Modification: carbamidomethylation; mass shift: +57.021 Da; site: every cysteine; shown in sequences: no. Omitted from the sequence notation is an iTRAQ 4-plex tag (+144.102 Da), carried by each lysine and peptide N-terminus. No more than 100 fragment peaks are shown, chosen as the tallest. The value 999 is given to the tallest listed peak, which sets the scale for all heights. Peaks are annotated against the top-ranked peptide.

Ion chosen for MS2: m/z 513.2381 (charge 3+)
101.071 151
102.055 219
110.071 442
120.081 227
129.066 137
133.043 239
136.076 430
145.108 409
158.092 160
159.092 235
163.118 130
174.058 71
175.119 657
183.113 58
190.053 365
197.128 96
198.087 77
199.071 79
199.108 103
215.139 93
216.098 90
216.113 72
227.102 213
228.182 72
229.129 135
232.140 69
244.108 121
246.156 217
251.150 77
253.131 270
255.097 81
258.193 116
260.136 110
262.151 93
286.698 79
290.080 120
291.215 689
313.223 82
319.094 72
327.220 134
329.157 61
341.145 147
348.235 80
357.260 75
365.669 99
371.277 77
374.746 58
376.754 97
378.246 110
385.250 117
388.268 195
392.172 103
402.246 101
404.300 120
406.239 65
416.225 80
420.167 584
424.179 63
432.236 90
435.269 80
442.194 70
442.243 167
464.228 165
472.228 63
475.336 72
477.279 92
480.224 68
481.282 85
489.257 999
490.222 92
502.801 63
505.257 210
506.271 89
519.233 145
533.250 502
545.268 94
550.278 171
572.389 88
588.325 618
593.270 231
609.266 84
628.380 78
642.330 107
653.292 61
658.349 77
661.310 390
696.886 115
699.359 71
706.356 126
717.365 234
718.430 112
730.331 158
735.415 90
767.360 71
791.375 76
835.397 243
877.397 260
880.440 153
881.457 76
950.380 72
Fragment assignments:
101.071: immonium Q
102.055: immonium E
133.043: immonium C(cam)
145.108: tag ion
158.092: y1-NH3
159.092: immonium W
175.119: y1
229.129: y2-NH3
232.140: a1
246.156: y2
260.136: b1
392.172: a2
420.167: b2
432.236: y3
472.228: y4-NH3
489.257: y4
505.257: a3
533.250: b3
588.325: y5
661.310: b4
699.359: y6-H2O
717.365: y6
877.397: y7
950.380: b6
Rank 1: DCIQCEVGWAR 99%
Mods: only the fixed ones | Precursor mass error: -0.7 ppm | Intensity explained: 41% | Backbone bonds with an ion: 10 of 10 | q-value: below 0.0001 | Protein match: Protein disulfide isomerase Creld2 (Creld2, Q9CYA0) | Organism: Mus musculus | Order not fixed by the main ion series: none

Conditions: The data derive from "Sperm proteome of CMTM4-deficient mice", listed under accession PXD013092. Sample: Mus musculus. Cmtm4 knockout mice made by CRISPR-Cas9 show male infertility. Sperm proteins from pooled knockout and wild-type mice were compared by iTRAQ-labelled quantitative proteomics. Conditions of this sample: material: sperm; itraq mix: Cmtm4 knockout and wild type. Proteins were proteolysed with trypsin. Acquired on Q Exactive.